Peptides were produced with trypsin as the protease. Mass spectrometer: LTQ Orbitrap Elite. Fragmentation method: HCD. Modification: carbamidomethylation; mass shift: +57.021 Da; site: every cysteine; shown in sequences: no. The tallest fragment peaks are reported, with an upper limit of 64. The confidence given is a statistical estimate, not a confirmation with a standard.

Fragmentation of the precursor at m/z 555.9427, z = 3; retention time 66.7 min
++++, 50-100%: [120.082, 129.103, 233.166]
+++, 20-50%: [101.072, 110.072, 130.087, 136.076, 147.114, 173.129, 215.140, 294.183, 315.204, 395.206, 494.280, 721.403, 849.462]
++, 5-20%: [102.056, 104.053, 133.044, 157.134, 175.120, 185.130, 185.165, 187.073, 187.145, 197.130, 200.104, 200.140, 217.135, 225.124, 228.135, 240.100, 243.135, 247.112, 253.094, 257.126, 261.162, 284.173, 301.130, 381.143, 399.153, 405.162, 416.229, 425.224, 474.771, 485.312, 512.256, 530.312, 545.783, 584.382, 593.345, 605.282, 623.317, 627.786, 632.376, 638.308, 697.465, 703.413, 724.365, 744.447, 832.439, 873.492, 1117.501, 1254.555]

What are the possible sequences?
IAQVHDYNNVSMFK
Confidence: near certain, 99%

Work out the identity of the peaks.
y1	147.114
y2	294.183
y3	425.224
y4	512.256
y9	1117.501
y10	1254.555
y10 2+	627.786
b2	185.130
y1-H2O	129.103
y1-NH3	130.087
a2	157.134
imm Q	101.072
imm M	104.053
imm H	110.072
imm F	120.082
imm Y	136.076
Further peaks fit a co-eluting peptide: FIQQVVGYR [z=2] - y1 175.120, b2 261.162, y3 395.206, y5 593.345, y6 721.403, y7 849.462